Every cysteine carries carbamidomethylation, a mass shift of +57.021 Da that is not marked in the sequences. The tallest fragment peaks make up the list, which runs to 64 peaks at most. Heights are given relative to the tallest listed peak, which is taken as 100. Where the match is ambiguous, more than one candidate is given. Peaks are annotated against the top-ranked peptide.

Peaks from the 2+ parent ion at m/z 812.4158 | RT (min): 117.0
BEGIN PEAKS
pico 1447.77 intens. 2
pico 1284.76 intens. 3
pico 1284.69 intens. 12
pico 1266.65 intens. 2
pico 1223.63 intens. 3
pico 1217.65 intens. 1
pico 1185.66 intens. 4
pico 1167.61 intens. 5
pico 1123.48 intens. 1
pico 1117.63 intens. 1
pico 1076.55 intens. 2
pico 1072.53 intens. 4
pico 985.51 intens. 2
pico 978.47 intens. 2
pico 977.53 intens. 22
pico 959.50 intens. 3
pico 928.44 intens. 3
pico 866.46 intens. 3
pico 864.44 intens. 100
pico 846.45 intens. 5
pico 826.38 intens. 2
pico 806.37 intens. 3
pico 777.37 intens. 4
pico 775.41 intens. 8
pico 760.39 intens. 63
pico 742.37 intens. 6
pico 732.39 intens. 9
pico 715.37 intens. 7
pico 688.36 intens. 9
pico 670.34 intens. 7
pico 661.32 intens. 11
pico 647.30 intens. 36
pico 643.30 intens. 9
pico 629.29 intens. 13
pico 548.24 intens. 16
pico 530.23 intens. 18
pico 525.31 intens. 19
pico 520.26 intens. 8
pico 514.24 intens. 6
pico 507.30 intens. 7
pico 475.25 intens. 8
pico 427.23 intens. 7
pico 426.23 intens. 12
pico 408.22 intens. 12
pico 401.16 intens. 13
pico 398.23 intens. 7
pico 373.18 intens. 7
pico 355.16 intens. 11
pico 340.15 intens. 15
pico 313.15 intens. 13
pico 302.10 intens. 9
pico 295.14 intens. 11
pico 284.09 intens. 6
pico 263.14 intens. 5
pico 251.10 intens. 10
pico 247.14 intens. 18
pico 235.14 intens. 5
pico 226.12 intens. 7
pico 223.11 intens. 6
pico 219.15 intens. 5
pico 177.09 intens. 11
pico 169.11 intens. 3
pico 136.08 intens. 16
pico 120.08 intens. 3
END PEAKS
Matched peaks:
177.09	y_2
340.15	y_3
864.44	y_9
977.53	y_10
302.10	b_3
401.16	b_4
548.24	b_5
647.30	b_6
760.39	b_7
985.51	b_10
1072.53	b_11
1284.69	b_13
1447.77	b_14
846.45	y_9-H2O
959.50	y_10-H2O
284.09	b_3-H2O
530.23	b_5-H2O
629.29	b_6-H2O
742.37	b_7-H2O
1167.61	b_12-H2O
732.39	a_7
219.15	internal VF-CO
235.14	internal VY-CO
247.14	internal VF
251.10	internal YS
263.14	internal VY
426.23	internal PAGSI
120.08	Imm-F
136.08	Imm-Y
Sequence: EGDVFVIPAGSIVYSA 0.99
Modified residues: none
Molecular formula: C75H114N16O24
Intensity explained: 67%
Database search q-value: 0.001
Observed mass: 1622.817 Da
Peptide ends: one end was not made by the enzyme
Residues whose order the peaks leave open: E1-D3, P8-G10, I12-V13, S15-A16

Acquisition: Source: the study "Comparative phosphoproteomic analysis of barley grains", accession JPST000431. The study asks how abscisic acid signalling through protein phosphorylation changes during after-ripening, when barley seed dormancy is lost. Phosphoproteomes of embryos from barley grains were compared. Experimental condition: organism: Hordeum vulgare; material: seed embryo; extract: phosphopeptide enrichment (HAMMOC). Cleavage enzyme: trypsin. These spectra were measured on TripleTOF 5600.